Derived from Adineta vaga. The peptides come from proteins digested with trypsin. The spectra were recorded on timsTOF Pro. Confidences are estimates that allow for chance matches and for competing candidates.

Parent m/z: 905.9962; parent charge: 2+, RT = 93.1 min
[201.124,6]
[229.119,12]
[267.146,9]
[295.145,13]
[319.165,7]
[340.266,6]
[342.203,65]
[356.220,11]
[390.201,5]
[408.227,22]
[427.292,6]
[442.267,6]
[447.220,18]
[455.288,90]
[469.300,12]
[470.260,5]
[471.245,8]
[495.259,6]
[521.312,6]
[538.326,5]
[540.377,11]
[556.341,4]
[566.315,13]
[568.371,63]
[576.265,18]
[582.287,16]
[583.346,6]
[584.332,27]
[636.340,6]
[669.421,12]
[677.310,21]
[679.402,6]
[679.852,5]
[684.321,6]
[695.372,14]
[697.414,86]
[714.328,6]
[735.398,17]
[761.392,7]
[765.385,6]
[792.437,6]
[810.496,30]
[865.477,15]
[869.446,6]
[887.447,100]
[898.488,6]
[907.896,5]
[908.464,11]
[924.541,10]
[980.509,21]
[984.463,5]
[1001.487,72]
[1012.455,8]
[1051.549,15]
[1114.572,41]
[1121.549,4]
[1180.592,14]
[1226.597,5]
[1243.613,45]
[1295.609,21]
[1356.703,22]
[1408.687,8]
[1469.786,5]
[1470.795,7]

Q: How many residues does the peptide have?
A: Residues: 17.

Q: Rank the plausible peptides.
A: {"DIILLEINPLTEGADGK": "99%"}

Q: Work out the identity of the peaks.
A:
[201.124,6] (a2+)
[229.119,12] (b2+)
[267.146,9] (unassigned)
[295.145,13] (unassigned)
[319.165,7] (y3+)
[340.266,6] (unassigned)
[342.203,65] (b3+)
[356.220,11] (internal LLE)
[390.201,5] (y4+)
[408.227,22] (unassigned)
[427.292,6] (a4+)
[442.267,6] (unassigned)
[447.220,18] (y5+)
[455.288,90] (b4+)
[469.300,12] (internal ILLE)
[470.260,5] (internal LEIN)
[471.245,8] (unassigned)
[495.259,6] (unassigned)
[521.312,6] (unassigned)
[538.326,5] (unassigned)
[540.377,11] (a5+)
[556.341,4] (unassigned)
[566.315,13] (unassigned)
[568.371,63] (b5+)
[576.265,18] (y6+)
[582.287,16] (unassigned)
[583.346,6] (unassigned)
[584.332,27] (unassigned)
[636.340,6] (unassigned)
[669.421,12] (a6+)
[677.310,21] (y7+)
[679.402,6] (b6-H2O+)
[679.852,5] (unassigned)
[684.321,6] (unassigned)
[695.372,14] (unassigned)
[697.414,86] (b6+)
[714.328,6] (unassigned)
[735.398,17] (y14++)
[761.392,7] (unassigned)
[765.385,6] (unassigned)
[792.437,6] (unassigned)
[810.496,30] (b7+)
[865.477,15] (unassigned)
[869.446,6] (y9-H2O+)
[887.447,100] (y9+)
[898.488,6] (unassigned)
[907.896,5] (unassigned)
[908.464,11] (unassigned)
[924.541,10] (b8+)
[980.509,21] (unassigned)
[984.463,5] (y10-NH3+)
[1001.487,72] (y10+)
[1012.455,8] (unassigned)
[1051.549,15] (unassigned)
[1114.572,41] (y11+)
[1121.549,4] (unassigned)
[1180.592,14] (unassigned)
[1226.597,5] (y12-NH3+)
[1243.613,45] (y12+)
[1295.609,21] (unassigned)
[1356.703,22] (y13+)
[1408.687,8] (unassigned)
[1469.786,5] (y14+)
[1470.795,7] (y14+ M+1)

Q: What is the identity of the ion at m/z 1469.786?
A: That's y14+ at m/z 1469.786, in other words the last 14 residues (LLEINPLTEGADGK), charge 1+.

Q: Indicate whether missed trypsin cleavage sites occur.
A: The peptide contains none.

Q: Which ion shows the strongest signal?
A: m/z 887.447 represents y9+, namely the last 9 residues (PLTEGADGK), charge 1+.